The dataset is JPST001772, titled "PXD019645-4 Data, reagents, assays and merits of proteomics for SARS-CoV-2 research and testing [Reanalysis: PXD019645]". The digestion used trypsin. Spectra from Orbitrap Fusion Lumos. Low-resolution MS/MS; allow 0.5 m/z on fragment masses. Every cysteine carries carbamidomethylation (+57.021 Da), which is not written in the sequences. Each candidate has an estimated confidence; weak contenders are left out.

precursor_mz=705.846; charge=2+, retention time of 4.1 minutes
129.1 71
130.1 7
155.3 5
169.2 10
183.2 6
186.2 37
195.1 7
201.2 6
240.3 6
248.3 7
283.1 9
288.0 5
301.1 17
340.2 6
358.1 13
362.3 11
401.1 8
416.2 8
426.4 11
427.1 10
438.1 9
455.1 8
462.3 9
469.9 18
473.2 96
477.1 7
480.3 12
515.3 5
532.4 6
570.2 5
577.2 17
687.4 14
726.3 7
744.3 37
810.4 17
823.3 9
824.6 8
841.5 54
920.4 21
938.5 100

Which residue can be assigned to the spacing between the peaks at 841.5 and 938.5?
The gap comes to 97.0. The residue that fits is proline (P), residue mass 97.1.

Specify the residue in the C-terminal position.
Residue: lysine (K).

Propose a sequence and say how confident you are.
GKDGDPPGPIDNTK
Conf.: 0.99

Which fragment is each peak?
[(248.3, "y(2)"), (362.3, "y(3)"), (477.1, "y(4)"), (687.4, "y(6)"), (744.3, "y(7)"), (841.5, "y(8)"), (938.5, "y(9)"), (469.9, "y(9)++"), (186.2, "b(2)"), (301.1, "b(3)"), (358.1, "b(4)"), (473.2, "b(5)"), (570.2, "b(6)"), (129.1, "y(1)-H2O"), (726.3, "y(7)-H2O"), (169.2, "b(2)-NH3"), (283.1, "b(3)-H2O"), (340.2, "b(4)-H2O"), (455.1, "b(5)-H2O")]